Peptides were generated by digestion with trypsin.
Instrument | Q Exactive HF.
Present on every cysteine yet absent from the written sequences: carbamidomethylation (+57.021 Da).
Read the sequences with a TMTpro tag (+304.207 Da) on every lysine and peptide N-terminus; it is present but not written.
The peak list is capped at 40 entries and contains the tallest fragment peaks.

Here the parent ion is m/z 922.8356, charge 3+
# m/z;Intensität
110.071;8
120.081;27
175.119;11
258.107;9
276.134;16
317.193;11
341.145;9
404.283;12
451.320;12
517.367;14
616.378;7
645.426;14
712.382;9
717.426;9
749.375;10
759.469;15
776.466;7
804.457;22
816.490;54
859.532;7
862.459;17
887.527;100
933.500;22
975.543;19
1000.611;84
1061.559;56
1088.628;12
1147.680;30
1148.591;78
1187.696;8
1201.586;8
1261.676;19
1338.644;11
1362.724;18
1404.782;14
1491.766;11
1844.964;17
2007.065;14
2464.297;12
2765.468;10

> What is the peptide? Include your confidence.
1. VIQNGAIFQETLSGAESTSLVAAR 0.99

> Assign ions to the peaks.
120.081: imm F
175.119: y1
258.107: QE internal
276.134: FQ internal
317.193: y3
404.283: b1
517.367: b2
616.378: y6
645.426: b3
717.426: y7
759.469: b4
804.457: y8
816.490: b5
859.532: a6
887.527: b6
933.500: y9
1000.611: b7
1061.559: y11
1147.680: b8
1148.591: y12
1261.676: y13
1362.724: y14
1404.782: b10
1491.766: y15

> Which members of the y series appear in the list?
y1, y3, y6, y7, y8, y9, y11, y12, y13, y14 and y15.